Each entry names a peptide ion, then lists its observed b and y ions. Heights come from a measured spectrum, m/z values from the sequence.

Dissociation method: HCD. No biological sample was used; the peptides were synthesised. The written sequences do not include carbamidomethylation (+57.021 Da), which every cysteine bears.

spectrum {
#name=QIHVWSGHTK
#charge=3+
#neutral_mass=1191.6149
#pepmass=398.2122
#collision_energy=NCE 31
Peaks
147.113=100 (y1)
193.113=25 (y3²⁺)
221.624=4 (y4²⁺)
242.150=7 (b2)
248.160=36 (y2)
265.140=3 (y5²⁺)
358.180=22 (y6²⁺)
376.198=7 (b6²⁺)
379.209=24 (b3)
385.219=12 (y3)
407.714=6 (y7²⁺)
442.241=34 (y4)
476.243=11 (y8²⁺)
529.273=62 (y5)
715.352=36 (y6)
751.389=3 (b6)
808.410=1 (b7)
814.421=13 (y7)
}

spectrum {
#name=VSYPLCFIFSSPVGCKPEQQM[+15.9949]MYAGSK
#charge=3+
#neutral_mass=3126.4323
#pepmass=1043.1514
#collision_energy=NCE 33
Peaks
147.113=37 (y1)
181.605=56 (y4²⁺)
187.108=26 (b2)
234.145=17 (y2)
291.166=59 (y3)
362.203=66 (y4)
525.267=45 (y5)
643.281=15 (y11²⁺)
803.343=23 (y7)
931.401=17 (y8)
1285.555=100 (y11)
1447.655=18 (b25²⁺)
}

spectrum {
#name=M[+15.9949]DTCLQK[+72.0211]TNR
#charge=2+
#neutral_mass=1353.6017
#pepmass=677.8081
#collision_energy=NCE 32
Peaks
175.119=100 (y1)
263.070=37 (b2)
289.162=8 (y2)
364.117=11 (b3)
390.210=30 (y3)
416.238=2 (y6²⁺)
533.731=7 (b8²⁺)
546.777=6 (y8²⁺)
590.326=21 (y4)
718.384=47 (y5)
831.468=16 (y6)
}

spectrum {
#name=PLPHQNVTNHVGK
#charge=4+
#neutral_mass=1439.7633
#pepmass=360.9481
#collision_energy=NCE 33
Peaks
147.113=43 (y1)
204.134=100 (y2)
211.144=42 (b2)
220.634=13 (y4²⁺)
223.132=8 (b4²⁺)
252.145=6 (y7³⁺)
303.203=43 (y3)
344.182=13 (b6²⁺)
440.262=33 (y4)
554.305=22 (y5)
655.352=40 (y6)
}

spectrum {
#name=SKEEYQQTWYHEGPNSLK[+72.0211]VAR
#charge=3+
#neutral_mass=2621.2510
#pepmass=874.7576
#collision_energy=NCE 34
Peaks
175.119=25 (y1)
216.134=29 (b2)
246.156=9 (y2)
345.177=19 (b3)
345.224=9 (y3)
474.219=7 (b4)
545.341=8 (y4)
640.341=19 (y11²⁺)
745.457=12 (y6)
805.350=6 (b12²⁺)
814.913=11 (y13²⁺)
865.436=18 (y14²⁺)
956.552=29 (y8)
1013.574=100 (y9)
1075.027=13 (y17²⁺)
1139.524=8 (b18²⁺)
1139.548=8 (y18²⁺)
1142.616=73 (y10)
1180.527=8 (b9)
1204.069=21 (y19²⁺)
1279.675=46 (y11)
1343.590=7 (b10)
1442.739=24 (y12)
1628.818=7 (y13)
}

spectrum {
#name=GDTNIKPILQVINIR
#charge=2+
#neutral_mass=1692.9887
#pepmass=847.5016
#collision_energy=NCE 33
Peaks
173.056=2 (b2)
175.119=6 (y1)
274.103=4 (b3)
288.203=1 (y2)
388.146=14 (b4)
402.246=2 (y3)
501.230=10 (b5)
515.330=2 (y4)
533.343=2 (y9²⁺)
597.390=6 (y10²⁺)
614.398=2 (y5)
742.457=4 (y6)
761.477=2 (y13²⁺)
839.462=2 (b8)
855.541=6 (y7)
968.625=3 (y8)
1065.678=100 (y9)
1080.605=1 (b10)
1193.773=22 (y10)
1306.857=2 (y11)
1420.900=1 (y12)
}

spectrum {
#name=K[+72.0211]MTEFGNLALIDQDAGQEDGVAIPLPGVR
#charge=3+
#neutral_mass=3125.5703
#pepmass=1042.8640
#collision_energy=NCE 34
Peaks
175.119=11 (y1)
217.109=2 (b3²⁺)
271.176=1 (y5²⁺)
274.187=1 (y2)
319.703=1 (y6²⁺)
332.164=6 (b2)
428.262=30 (y4)
433.212=6 (b3)
497.239=2 (b8²⁺)
532.758=1 (b9²⁺)
541.346=2 (y5)
547.322=1 (y11²⁺)
562.254=5 (b4)
589.300=2 (b10²⁺)
638.398=100 (y6)
709.323=2 (b5)
751.482=18 (y7)
822.520=36 (y8)
880.387=2 (b7)
921.588=3 (y9)
978.609=15 (y10)
993.471=5 (b8)
1064.508=5 (b9)
1093.636=12 (y11)
1177.592=5 (b10)
1222.679=10 (y12)
1290.676=3 (b11)
1350.738=2 (y13)
1407.759=6 (y14)
1478.796=4 (y15)
1593.823=2 (y16)
1648.789=1 (b14)
}

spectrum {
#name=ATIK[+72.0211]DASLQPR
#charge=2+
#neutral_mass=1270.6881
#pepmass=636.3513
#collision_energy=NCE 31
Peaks
173.092=16 (b2)
175.119=7 (y1)
272.172=41 (y2)
286.176=3 (b3)
336.195=1 (y6²⁺)
400.230=13 (y3)
486.292=3 (b4)
493.767=19 (y8²⁺)
513.314=12 (y4)
550.309=11 (y9²⁺)
600.346=22 (y5)
671.383=44 (y6)
759.388=2 (b7)
786.410=100 (y7)
986.527=73 (y8)
1099.611=16 (y9)
1200.658=1 (y10)
}

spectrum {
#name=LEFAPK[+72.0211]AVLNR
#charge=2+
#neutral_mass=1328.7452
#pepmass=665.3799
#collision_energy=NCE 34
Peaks
175.119=27 (y1)
243.134=54 (b2)
289.162=5 (y2)
386.737=1 (y6²⁺)
390.202=15 (b3)
402.246=7 (y3)
435.264=43 (y7²⁺)
461.239=2 (b4)
470.782=4 (y8²⁺)
501.314=6 (y4)
572.352=18 (y5)
772.468=9 (y6)
869.520=100 (y7)
940.557=22 (y8)
1087.626=19 (y9)
1216.668=2 (y10)
}

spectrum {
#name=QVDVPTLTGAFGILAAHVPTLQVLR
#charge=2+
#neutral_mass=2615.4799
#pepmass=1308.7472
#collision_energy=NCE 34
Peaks
175.119=22 (y1)
228.134=12 (b2)
343.161=44 (b3)
442.230=9 (b4)
826.515=100 (y7)
925.583=23 (y8)
1062.642=25 (y9)
1088.136=15 (y21²⁺)
1133.679=32 (y10)
1204.716=42 (y11)
1317.800=30 (y12)
1430.884=10 (y13)
1487.906=20 (y14)
1634.974=19 (y15)
1706.011=9 (y16)
1763.033=17 (y17)
1864.080=18 (y18)
}

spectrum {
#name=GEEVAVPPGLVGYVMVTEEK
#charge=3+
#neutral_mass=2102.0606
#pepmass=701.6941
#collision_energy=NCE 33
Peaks
147.113=36 (y1)
187.071=50 (b2)
276.155=18 (y2)
316.114=33 (b3)
405.198=10 (y3)
415.182=11 (b4)
486.219=23 (b5)
506.246=28 (y4)
585.288=17 (b6)
605.314=11 (y5)
711.371=12 (y13²⁺)
736.355=37 (y6)
759.897=100 (y14²⁺)
835.423=21 (y7)
836.415=18 (b9)
949.499=7 (b10)
1055.508=41 (y9)
1105.589=7 (b12)
1154.576=11 (y10)
1324.682=9 (y12)
1421.734=7 (y13)
}

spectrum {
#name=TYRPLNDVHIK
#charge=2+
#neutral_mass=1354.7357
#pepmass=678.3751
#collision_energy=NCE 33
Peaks
147.113=23 (y1)
260.197=19 (y2)
265.118=4 (b2)
397.256=13 (y3)
421.219=10 (b3)
430.717=10 (b7²⁺)
480.251=4 (b8²⁺)
496.324=17 (y4)
548.780=57 (b9²⁺)
605.322=10 (b10²⁺)
745.399=4 (b6)
860.426=87 (b7)
935.531=10 (y8)
959.495=100 (b8)
1096.553=25 (b9)
1209.637=3 (b10)
}